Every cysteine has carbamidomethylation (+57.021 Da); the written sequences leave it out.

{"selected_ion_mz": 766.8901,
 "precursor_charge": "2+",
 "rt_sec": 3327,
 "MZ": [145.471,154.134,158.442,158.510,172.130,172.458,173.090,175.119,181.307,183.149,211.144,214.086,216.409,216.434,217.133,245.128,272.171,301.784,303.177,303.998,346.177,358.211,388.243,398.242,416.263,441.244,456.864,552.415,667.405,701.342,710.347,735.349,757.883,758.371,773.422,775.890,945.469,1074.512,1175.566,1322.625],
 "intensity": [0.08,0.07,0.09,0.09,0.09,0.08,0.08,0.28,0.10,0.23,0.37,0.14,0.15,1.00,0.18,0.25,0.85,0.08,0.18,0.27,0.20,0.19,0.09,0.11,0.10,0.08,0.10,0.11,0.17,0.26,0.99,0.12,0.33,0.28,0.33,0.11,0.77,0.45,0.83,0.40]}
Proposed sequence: LPFTEGDTQQLQR
Reliability: confident, 99%
Monoisotopic mass: 1531.7631 Da | Precursor mass error: +1.7 ppm | Intensity explained: 63% | Cleavages seen: 9 of 12 | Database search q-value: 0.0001 | Protein: RAP1 GTPase activating protein 2 (RAP1GAP2, A0A3Q1LME0) | Species: Bos taurus | Precursor neutral mass: 1531.766 Da | Residues the ladder does not order: G6-D7, T8-Q10
Interpreted peaks:
| m/z | ion |
|---|---|
| 175.119 | y1 |
| 183.149 | a2 |
| 211.144 | b2 |
| 217.133 | PF-CO internal |
| 245.128 | PF internal |
| 303.177 | y2 |
| 346.177 | PFT internal |
| 358.211 | b3 |
| 416.263 | y3 |
| 441.244 | b4-H2O |
| 701.342 | y12-H2O 2+ |
| 710.347 | y12 2+ |
| 757.883 | precursor-H2O 2+ |
| 758.371 | precursor-NH3 2+ |
| 773.422 | y6 |
| 945.469 | y8 |
| 1074.512 | y9 |
| 1175.566 | y10 |
| 1322.625 | y11 |

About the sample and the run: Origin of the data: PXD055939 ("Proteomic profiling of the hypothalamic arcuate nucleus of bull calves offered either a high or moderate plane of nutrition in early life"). The origin of the sample is Bos taurus. Conditions of this sample: material: hypothalamic arcuate nucleus. The protein sample was treated with trypsin for digestion. Acquisition details: instrument Q Exactive HF, fragmentation HCD.